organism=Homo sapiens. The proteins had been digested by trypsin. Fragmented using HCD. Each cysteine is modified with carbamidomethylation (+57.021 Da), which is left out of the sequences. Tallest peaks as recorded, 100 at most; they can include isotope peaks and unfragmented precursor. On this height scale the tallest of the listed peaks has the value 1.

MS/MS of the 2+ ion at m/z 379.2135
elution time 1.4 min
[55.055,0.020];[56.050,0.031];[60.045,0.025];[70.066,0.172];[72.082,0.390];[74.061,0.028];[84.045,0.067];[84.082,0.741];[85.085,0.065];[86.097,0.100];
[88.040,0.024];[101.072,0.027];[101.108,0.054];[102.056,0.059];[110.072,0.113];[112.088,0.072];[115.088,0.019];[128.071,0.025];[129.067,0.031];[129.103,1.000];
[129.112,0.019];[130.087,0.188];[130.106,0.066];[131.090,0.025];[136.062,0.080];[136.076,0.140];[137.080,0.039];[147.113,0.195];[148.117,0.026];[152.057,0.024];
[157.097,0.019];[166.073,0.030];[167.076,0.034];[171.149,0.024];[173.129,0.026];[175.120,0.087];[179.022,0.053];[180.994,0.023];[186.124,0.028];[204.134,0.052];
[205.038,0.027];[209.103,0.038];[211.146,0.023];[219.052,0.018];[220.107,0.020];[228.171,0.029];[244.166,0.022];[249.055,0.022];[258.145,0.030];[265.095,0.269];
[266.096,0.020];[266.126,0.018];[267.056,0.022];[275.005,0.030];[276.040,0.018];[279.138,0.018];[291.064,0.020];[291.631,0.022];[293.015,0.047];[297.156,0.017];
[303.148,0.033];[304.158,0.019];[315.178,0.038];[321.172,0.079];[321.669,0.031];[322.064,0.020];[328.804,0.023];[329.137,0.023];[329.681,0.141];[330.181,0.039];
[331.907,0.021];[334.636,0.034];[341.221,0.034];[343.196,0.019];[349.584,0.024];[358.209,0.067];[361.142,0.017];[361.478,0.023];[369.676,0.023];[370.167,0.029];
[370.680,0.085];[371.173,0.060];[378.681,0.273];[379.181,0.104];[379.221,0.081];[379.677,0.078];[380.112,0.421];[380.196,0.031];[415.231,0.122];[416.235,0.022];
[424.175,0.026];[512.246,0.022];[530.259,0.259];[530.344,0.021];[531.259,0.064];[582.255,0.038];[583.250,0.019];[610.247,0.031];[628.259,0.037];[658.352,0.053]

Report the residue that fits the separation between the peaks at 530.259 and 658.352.
The spacing comes out at 128.093. That corresponds to lysine (K), residue mass 128.095.

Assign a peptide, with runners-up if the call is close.
1. VKDGPGGK: very strong

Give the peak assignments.
ion	m/z
y1	147.113
y2	204.134
y4	358.209
y5	415.231
y6	530.259
y7	658.352
y7++	329.681
b2	228.171
b3	343.196
y1-H2O	129.103
y1-NH3	130.087
y2-H2O	186.124
y6-H2O	512.246
b2-NH3	211.146
b7-H2O++	297.156
immonium P	70.066
immonium V	72.082
immonium K-NH3	84.082
immonium D	88.040
immonium K	101.108
immonium K-NH3 M+1	85.085
y1-H2O M+1	130.106
y1-NH3 M+1	131.090
y1 M+1	148.117
y7++ M+1	330.181
y5 M+1	416.235
y6 M+1	531.259

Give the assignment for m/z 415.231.
Ion: y5. m/z: 415.231. Corresponds to the last 5 residues (GPGGK), charge 1+.